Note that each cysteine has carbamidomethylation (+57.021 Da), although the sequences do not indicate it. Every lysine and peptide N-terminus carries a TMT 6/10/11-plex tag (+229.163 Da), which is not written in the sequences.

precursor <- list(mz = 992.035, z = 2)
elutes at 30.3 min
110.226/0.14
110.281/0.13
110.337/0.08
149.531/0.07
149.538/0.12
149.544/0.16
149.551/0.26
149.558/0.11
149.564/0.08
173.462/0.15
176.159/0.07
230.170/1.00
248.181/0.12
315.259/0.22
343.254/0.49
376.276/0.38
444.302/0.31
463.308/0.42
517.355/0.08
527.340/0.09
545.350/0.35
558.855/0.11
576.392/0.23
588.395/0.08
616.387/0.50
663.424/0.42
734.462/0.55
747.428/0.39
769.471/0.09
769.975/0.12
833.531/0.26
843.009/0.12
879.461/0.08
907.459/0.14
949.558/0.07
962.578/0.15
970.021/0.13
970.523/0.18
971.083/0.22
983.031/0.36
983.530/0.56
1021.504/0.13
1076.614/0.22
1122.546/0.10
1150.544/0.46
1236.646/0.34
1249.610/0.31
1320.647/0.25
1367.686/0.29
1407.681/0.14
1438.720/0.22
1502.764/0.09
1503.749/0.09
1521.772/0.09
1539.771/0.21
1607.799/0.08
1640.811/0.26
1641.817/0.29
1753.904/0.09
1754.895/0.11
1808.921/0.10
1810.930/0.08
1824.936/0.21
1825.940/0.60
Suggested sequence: LTTAMCNEVASLSK
Chance of being right: 99%
Elemental formula: C78[13C]8H149N19[15N]2O27S2
Calculated monoisotopic mass: 1982.0582 Da
Share of listed intensity explained: 74%
Cleavages seen: 13 of 13
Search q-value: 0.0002
Source protein: Protein NOXP20 (FAM114A1, Q8IWE2)
Protein positions: 489-502
Observed mass: 1982.055 Da
Order taken from the database: none
Ions assigned: intact tag at 230.170; a1 at 315.259; b1 at 343.254; y1 at 376.276; b2 at 444.302; y2 at 463.308; a3 at 517.355; b3-H2O at 527.340; b3 at 545.350; y3 at 576.392; a4 at 588.395; b4 at 616.387; y4 at 663.424; y5 at 734.462; b5 at 747.428; y6 at 833.531; a6 at 879.461; b6 at 907.459; y7 at 962.578; p-H2O 2+ at 983.031; p-NH3 2+ at 983.530; b7 at 1021.504; y8 at 1076.614; a8 at 1122.546; b8 at 1150.544; y9 at 1236.646; b9 at 1249.610; b10 at 1320.647; y10 at 1367.686; b11 at 1407.681; y11 at 1438.720; b12-H2O at 1502.764; b12-NH3 at 1503.749; y12-H2O at 1521.772; y12 at 1539.771; b13 at 1607.799; y13 at 1640.811; y13 M+1 at 1641.817

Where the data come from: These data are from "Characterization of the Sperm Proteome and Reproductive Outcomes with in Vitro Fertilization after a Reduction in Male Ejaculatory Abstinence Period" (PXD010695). Species sampled: Homo sapiens. Recorded for this sample: material: sperm from semen; clinical group: normal. Protease for the digest: trypsin. Measured on Orbitrap Fusion (HCD).